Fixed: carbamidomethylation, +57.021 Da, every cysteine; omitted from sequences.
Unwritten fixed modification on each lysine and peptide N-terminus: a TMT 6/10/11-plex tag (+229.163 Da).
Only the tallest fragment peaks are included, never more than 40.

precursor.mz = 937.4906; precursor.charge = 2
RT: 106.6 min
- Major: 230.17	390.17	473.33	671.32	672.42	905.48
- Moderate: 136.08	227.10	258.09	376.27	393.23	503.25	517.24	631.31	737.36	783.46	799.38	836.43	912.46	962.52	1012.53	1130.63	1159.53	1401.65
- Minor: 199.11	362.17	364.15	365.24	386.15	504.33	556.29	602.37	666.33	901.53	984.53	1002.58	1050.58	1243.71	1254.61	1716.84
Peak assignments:
- y1 +K, 376.27
- y2 +P, 473.33
- y3 +E, 602.37
- y6 +CSI, 962.52
- b1 +Y, 393.23
- b2 +Y, 556.29
- b3 +D, 671.32
- b4 +Q, 799.38
- b5 +I, 912.46
- b7 +CS, 1159.53
- b9 +IE, 1401.65
- b8-H2O, 1254.61
- a1, 365.24
- imm Y, 136.08
- intact tag, 230.17
Top hit: YYDQICSIEPK, confident, 99%
Modified residues: only the fixed ones
Formula: C79[13C]8H134N16[15N]2O25S
Share of listed intensity explained: 44%
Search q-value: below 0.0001
Protein match: BRO1 domain-containing protein (PDCD6IP, A0ABI7WEA7)
Species: Felis catus
Order not fixed by the main ion series: C6-S7

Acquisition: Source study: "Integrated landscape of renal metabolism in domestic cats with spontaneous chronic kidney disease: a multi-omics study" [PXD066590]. Taxon: Felis catus. Recorded for this sample: material: kidney cortex. The peptides come from proteins digested with trypsin. The mass spectrometer was Orbitrap Fusion Lumos.